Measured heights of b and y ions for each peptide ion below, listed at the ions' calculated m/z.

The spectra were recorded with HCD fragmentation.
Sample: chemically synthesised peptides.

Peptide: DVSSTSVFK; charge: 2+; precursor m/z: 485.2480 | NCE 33
147.113	14	y1
215.103	42	b2
294.181	61	y2
302.135	4	b3
393.250	12	y3
480.282	13	y4
581.329	13	y5
668.361	18	y6
755.393	100	y7

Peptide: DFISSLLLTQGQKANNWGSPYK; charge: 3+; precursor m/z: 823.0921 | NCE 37
147.113	20	y1
263.103	100	b2
310.176	22	y2
376.187	20	b3
407.229	66	y3
463.219	7	b4
494.261	15	y4
551.282	17	y5
737.362	15	y6
789.887	10	y14^2
846.429	10	y15^2
851.405	10	y7
959.513	5	y17^2
965.448	12	y8
1036.485	22	y9
1164.580	15	y10
1349.660	17	y12
1477.718	7	y13
1578.766	12	y14
1691.850	7	y15

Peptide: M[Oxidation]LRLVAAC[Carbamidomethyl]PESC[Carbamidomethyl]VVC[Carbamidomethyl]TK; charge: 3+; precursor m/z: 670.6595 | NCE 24
147.113	6	y1
248.160	5	y2
261.127	2	b2
315.194	1	b5^2
350.712	9	b6^2
383.683	1	y6^2
386.231	20	b7^2
408.191	14	y3
417.228	3	b3
427.199	4	y7^2
466.246	15	b8^2
507.260	13	y4
540.247	100	y9^2
579.294	4	b10^2
606.328	10	y5
620.262	16	y10^2
622.810	2	b11^2
629.380	11	b5
700.417	22	b6
702.825	2	b12^2
752.359	3	b13^2
766.359	13	y6
771.455	64	b7
853.391	29	y7
931.485	59	b8
982.433	7	y8
1079.486	70	y9
1157.581	4	b10